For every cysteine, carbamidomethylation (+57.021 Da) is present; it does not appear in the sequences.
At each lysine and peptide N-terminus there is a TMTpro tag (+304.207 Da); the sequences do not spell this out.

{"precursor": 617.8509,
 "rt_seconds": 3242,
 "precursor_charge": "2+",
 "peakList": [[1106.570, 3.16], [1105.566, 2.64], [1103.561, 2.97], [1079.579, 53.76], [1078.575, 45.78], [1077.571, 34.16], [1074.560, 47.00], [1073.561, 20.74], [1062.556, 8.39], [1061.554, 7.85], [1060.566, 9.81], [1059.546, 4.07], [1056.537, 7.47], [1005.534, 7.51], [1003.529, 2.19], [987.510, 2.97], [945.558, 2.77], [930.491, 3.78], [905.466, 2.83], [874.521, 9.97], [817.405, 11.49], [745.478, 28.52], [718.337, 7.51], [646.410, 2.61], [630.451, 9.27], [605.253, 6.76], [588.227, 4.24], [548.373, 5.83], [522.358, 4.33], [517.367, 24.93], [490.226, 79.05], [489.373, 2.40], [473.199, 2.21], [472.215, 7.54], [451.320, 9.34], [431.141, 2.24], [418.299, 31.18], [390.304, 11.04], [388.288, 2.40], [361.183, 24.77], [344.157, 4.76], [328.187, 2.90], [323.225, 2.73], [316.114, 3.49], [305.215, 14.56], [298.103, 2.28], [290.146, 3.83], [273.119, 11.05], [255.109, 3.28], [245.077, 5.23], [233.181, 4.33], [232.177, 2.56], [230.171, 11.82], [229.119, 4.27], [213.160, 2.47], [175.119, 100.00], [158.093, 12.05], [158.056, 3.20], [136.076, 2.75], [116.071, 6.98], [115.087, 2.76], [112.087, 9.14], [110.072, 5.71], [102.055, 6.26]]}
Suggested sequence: LVLDEADR - 80%; alternatively LVIDEADR - 15%
Mass alone cannot separate the I and L versions.
Ion assignments, assuming the first: y1 at 175.119 | y4 at 490.226 | b1 at 418.299 | b4 at 745.478 | b2 at 517.367 | y3 at 361.183 | whole tag at 305.215 | y1-NH3 at 158.093 | y7 at 817.405 | y2-NH3 at 273.119 | a1 at 390.304 | b5 at 874.521 | b3 at 630.451 | Imm-R-NH3 at 112.087 | y4-H2O at 472.215 | y6 at 718.337 | y5 at 605.253 | Imm-E at 102.055 | int. DE at 245.077 | y3-NH3 at 344.157 | int. LD at 229.119 | y5-NH3 at 588.227 | y2 at 290.146 | int. DEA at 316.114 | int. VLD at 328.187 | b6 at 945.558 | int. VL at 213.160 | a2 at 489.373 | int. DEA-H2O at 298.103 | int. DEAD at 431.141 | y4-NH3 at 473.199

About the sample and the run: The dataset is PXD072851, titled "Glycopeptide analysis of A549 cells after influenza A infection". Sample conditions: organism: Homo sapiens; influenza A virus; strain: A549; material: cells; fraction: F14. For digestion, trypsin was used. Fragmentation = HCD.